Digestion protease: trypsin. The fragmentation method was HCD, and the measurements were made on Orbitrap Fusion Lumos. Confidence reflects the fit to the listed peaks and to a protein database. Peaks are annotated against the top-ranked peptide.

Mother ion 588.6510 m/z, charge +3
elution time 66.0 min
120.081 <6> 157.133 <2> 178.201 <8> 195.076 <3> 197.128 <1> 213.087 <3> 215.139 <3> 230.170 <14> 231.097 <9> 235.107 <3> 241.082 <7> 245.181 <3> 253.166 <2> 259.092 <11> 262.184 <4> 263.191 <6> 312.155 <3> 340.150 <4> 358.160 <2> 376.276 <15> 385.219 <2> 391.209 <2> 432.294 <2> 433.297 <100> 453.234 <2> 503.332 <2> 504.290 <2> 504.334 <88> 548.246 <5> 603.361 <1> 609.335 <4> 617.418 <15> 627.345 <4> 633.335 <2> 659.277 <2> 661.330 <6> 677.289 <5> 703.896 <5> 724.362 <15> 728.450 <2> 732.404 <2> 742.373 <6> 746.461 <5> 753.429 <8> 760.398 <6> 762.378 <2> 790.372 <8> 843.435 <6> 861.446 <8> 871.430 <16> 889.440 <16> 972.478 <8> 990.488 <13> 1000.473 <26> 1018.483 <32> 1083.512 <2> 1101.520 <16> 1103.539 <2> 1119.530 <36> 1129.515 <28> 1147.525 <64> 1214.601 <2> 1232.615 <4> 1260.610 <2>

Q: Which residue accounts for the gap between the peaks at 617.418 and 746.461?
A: The gap amounts to 129.043; the matching residue is glutamate (E) at residue mass 129.043.

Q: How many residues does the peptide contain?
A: The peptide has 13 residues.

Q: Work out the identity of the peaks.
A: 376.276 y1, 433.297 y2, 504.334 y3, 617.418 y4, 746.461 y5, 703.896 y10++, 753.429 y11++, 259.092 b2, 358.160 b3, 627.345 b5, 742.373 b6, 889.440 b7, 1018.483 b8, 1147.525 b9, 1260.610 b10, 728.450 y5-H2O, 241.082 b2-H2O, 340.150 b3-H2O, 453.234 b4-H2O, 609.335 b5-H2O, 724.362 b6-H2O, 871.430 b7-H2O, 1000.473 b8-H2O, 1129.515 b9-H2O, 231.097 a2, 861.446 a7, 990.488 a8, 1119.530 a9, 1232.615 a10, 385.219 internal LRD, 548.246 internal RDFE, 120.081 imm F, 230.170 cleaved tag

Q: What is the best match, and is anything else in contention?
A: EEVLRDFEELAGK(tmt)
Conf.: firm
Not ruled out: none in contention